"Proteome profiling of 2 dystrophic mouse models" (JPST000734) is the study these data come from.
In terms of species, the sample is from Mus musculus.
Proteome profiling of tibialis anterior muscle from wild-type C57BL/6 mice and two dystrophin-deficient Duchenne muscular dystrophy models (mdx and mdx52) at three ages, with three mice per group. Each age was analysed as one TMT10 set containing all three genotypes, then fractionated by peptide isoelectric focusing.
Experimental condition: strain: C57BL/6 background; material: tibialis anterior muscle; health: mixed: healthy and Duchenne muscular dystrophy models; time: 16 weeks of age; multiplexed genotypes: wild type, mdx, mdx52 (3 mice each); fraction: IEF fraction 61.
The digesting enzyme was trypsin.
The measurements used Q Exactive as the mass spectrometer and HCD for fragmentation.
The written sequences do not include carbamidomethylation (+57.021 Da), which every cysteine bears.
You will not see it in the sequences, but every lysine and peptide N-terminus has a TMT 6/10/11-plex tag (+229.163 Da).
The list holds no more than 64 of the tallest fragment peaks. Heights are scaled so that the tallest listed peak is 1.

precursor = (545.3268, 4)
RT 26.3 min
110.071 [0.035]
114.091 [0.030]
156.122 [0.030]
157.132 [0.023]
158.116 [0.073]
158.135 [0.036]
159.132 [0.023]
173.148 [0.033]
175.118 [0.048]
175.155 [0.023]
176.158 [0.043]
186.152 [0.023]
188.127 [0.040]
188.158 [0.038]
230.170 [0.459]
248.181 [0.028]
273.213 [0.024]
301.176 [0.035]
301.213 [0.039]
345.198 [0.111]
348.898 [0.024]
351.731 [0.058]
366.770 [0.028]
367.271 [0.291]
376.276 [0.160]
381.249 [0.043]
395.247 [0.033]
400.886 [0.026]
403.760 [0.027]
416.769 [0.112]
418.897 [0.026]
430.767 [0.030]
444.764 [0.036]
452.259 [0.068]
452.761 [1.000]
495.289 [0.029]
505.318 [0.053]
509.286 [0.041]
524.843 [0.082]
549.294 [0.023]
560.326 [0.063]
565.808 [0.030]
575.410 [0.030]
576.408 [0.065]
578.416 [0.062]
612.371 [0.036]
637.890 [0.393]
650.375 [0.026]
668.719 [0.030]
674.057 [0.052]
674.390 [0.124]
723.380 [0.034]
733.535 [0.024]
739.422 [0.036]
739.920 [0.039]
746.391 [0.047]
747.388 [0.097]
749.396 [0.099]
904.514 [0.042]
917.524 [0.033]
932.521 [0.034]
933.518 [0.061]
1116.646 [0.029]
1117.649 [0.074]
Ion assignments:
- y1 +K, 376.276
- y2 +K, 733.535
- y2²⁺, 367.271
- y5²⁺ +SLD, 524.843
- y7²⁺ +PE, 637.890
- b1 +D, 345.198
- b3²⁺ +SK, 395.247
- b4 +D, 904.514
- b4²⁺, 452.761
- b6²⁺ +PE, 565.808
- b9²⁺ +SLD, 723.380
- SKD internal, 560.326
- intact tag, 230.170
Candidate peptides:
- DSKDPESLDKK (99%)
Molecular formula: C84[13C]16H168N18[15N]4O30 | Calculated monoisotopic mass: 2177.2715 Da | Explained intensity: 55% | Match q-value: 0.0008 | Neutral mass: 2177.278 Da